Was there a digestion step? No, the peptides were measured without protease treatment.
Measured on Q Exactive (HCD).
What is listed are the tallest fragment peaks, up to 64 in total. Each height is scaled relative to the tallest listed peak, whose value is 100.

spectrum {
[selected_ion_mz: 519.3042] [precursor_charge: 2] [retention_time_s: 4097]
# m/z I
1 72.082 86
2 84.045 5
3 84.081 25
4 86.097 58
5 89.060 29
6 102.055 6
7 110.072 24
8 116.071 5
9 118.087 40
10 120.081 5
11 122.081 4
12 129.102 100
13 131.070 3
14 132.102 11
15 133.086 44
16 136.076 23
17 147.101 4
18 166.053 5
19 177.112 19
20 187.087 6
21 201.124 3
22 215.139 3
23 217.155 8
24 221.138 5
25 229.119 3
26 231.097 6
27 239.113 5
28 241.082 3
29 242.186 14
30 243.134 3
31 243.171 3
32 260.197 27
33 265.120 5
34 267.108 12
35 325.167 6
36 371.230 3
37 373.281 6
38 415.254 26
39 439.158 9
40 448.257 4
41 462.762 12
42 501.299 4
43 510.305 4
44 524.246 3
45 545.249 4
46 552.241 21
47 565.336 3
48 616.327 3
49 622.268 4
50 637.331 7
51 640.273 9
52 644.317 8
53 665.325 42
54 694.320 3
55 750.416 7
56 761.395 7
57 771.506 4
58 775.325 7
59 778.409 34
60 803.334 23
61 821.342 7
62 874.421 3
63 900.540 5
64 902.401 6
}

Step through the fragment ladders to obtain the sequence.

The precursor is at m/z 519.3042, its charge is 2+, and its neutral mass is 1036.594 Da.

Here is the y series, read from the C-terminus and starting from water plus a proton (19.018):
y1 132.102: +113.084 = L/I
y2 260.197: +128.095 = K
y3 373.281: +113.084 = L/I
y? 900.540: +527.259 = an unread stretch
How far from the last y ion to MH+? 137.06 = H

b ladder, read from the N-terminal end, beginning with a proton (1.007):
b2 267.108: +266.101 = perhaps E + H (order unknown)
b4 439.158: +172.050 = perhaps D + G (order unknown)
b5 552.241: +113.083 = L/I
b6 665.325: +113.084 = L/I
b7 778.409: +113.084 = L/I
Difference between MH+ less water and the last b ion: 241.18 = perhaps K + L/I (order unknown)

Joining the ladders at b 267.108 and y 900.540: 129.04 = E

Reading, N- to C-terminus: HE[gap 172.050]LLLKL (unresolved stretches are given as masses). L = Leu or Ile.

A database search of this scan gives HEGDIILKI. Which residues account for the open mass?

GD weighs 172.048, for the gap of 172.050.
The whole peptide comes to 1036.592 Da, against 1036.594 measured.

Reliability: near certain, 99%
Assigned peaks:
  84.045 immonium E-18
  84.081 immonium K-17
  86.097 immonium L/I
  102.055 immonium E
  110.072 immonium H
  132.102 y1
  239.113 a2
  242.186 y2-18
  243.171 y2-17
  260.197 y2
  267.108 b2
  373.281 y3
  439.158 b4
  524.246 a5
  552.241 b5
  637.331 a6
  665.325 b6
  750.416 a7
  778.409 b7
  900.540 y8